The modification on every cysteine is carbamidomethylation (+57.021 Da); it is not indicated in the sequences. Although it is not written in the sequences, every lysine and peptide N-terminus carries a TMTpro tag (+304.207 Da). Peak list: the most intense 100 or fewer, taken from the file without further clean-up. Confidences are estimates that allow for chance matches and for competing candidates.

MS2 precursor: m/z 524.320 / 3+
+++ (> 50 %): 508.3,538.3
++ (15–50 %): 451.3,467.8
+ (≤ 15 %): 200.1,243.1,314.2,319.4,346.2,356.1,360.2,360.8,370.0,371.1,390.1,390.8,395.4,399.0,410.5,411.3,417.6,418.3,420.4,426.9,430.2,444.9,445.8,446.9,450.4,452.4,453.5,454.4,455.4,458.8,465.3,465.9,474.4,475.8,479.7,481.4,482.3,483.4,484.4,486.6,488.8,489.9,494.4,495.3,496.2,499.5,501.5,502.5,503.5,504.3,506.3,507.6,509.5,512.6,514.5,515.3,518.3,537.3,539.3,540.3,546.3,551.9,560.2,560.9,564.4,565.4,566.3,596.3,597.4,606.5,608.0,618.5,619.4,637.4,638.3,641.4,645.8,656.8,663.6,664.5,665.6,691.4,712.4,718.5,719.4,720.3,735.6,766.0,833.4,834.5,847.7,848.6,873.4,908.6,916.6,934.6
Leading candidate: LGMLNTVSK
Reliability: very strong
Also possible: -
Elemental formula: C57[13C]14H125N13[15N]4O19S | Calculated mass: 1569.9409 Da | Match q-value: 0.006 | Protein match: Endophilin-A3 (SH3GL3, Q99963) | Taxon: Homo sapiens | Measured neutral mass: 1569.938 Da
Interpreted peaks: y1 at 451.3, y2 at 538.3, y3 at 637.4, b4 at 719.4, b5 at 833.4, b6 at 934.6, b6²⁺ at 467.8, b8²⁺ at 560.9, y6-H2O²⁺ at 474.4, b6-H2O²⁺ at 458.8, b7-H2O²⁺ at 508.3, b8-H2O²⁺ at 551.9, y1+i at 452.4, y2+i at 539.3, y3+i at 638.3, b4+i at 720.3, b5+i at 834.5

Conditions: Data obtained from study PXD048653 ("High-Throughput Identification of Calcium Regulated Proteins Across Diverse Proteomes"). The sample derives from Homo sapiens. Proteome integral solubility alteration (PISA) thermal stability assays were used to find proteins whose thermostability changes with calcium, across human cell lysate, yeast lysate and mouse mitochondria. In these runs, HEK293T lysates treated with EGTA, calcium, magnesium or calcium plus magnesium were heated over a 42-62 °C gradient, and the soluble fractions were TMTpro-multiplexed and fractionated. Conditions of this sample: strain: HEK293T; material: cell lysate, soluble fraction after heating; treatment: thermal gradient 42-62 °C (PISA); fraction: 3. The digest was prepared with trypsin. Which instrument and fragmentation? Orbitrap Eclipse and CID. Fragments were measured at unit resolution, so match them within 0.5 m/z.